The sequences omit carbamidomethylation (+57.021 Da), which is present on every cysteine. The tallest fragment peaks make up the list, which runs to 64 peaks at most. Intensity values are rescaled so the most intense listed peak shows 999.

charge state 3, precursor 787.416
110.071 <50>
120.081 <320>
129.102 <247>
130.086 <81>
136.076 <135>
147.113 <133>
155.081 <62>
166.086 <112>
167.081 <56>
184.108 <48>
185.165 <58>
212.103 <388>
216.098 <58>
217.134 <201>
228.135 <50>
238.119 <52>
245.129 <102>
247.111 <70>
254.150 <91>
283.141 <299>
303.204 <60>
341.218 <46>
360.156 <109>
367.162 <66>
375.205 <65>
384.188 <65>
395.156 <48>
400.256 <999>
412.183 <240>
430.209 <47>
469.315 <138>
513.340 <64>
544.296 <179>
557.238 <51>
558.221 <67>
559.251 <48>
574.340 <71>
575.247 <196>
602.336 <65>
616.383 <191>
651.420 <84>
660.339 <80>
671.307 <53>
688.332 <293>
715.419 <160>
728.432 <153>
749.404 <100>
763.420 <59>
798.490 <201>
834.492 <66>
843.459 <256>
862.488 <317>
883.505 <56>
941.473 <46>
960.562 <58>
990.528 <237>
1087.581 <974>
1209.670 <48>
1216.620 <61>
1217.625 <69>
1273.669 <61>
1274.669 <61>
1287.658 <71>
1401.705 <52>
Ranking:
  VM[+15.9949]KGGIIFPNAEPFDTNIPGVK (confidence 99%)
Elemental formula: C108H170N26O31S | Calculated mass: 2359.2246 Da | Bonds covered: 17 of 21 | Precursor neutral mass: 2359.226 Da | Residues the ladder does not order: V1-M2, T16-N17, G20-V21
Fragment assignments:
- y1, 147.113
- y3, 303.204
- y4, 400.256
- y5, 513.340
- y7, 728.432
- y8, 843.459
- y9, 990.528
- y10, 1087.581
- y10^2, 544.296
- y11, 1216.620
- y12, 1287.658
- y13, 1401.705
- b2, 247.111
- b3, 375.205
- b5^2, 245.129
- b6, 602.336
- b7, 715.419
- b8, 862.488
- b12, 1273.669
- y1-H2O, 129.102
- y1-NH3, 130.086
- b7-CH4SO, 651.420
- b8-CH4SO, 798.490
- b12-CH4SO, 1209.670
- a6, 574.340
- a8, 834.492
- internal PG, 155.081
- internal PN-CO, 184.108
- internal PN, 212.103
- internal TN, 216.098
- internal NI, 228.135
- internal PGV, 254.150
- internal PNA, 283.141
- internal GGII, 341.218
- internal PFD, 360.156
- internal PNAE, 412.183
- internal FPNA, 430.209
- internal PFDTN, 575.247
- internal PFDTNI, 688.332
- immonium F, 120.081
- y11 M+1, 1217.625
- b12 M+1, 1274.669

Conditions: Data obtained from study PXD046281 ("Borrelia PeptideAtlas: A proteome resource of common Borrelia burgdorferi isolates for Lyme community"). Sample organism: Borreliella burgdorferi. Recorded for this sample: run type: fraction series; strain: B31-5A4; extract: total proteome, high pH reversed-phase fractionation; fraction: fraction 11.